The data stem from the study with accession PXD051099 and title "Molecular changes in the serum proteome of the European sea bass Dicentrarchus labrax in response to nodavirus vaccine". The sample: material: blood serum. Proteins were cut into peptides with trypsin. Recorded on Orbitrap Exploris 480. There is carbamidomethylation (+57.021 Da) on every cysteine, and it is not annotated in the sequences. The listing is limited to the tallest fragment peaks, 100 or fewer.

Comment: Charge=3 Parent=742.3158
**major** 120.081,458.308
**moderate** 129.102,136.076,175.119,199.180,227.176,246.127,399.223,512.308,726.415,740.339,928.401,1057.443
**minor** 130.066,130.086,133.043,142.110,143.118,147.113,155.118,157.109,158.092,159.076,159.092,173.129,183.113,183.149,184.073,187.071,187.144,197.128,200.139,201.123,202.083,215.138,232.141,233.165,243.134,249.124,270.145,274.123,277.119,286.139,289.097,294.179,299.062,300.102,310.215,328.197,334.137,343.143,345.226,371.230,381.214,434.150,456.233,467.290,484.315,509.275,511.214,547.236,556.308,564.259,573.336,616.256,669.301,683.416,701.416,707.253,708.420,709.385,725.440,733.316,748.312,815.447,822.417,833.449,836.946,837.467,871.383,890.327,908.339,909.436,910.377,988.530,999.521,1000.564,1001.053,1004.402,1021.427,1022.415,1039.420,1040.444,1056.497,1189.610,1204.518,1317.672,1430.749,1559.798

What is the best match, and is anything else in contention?
CICLCSNLFEGMACQSFK (0.99)

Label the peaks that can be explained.
imm F = 120.08 | y8 = 928.40 | y9 = 1057.44 | y1-H2O = 129.10 | y6 = 740.34 | a2 = 246.13 | y5 = 669.30 | b3 = 434.15 | y1 = 147.11 | y10 = 1204.52 | b8 = 1021.43 | b2 = 274.12 | a1 = 133.04 | b7 = 908.34 | b4 = 547.24 | y3 = 381.21 | y1-NH3 = 130.09 | y7 = 871.38 | y9-H2O = 1039.42 | y4 = 509.28 | b8-NH3 = 1004.40 | y2 = 294.18 | int. FEG = 334.14 | b7-H2O = 890.33 | y8-H2O = 910.38

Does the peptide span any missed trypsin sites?
Count: 0.

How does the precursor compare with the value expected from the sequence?
The theoretical m/z is 742.3154, which gives an error of +0.5 ppm.

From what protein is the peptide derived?
Complement component C9 (A0A8C4F532), residues 578 to 595.

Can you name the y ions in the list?
y1, y2, y3, y4, y5, y6, y7, y8, y9 and y10.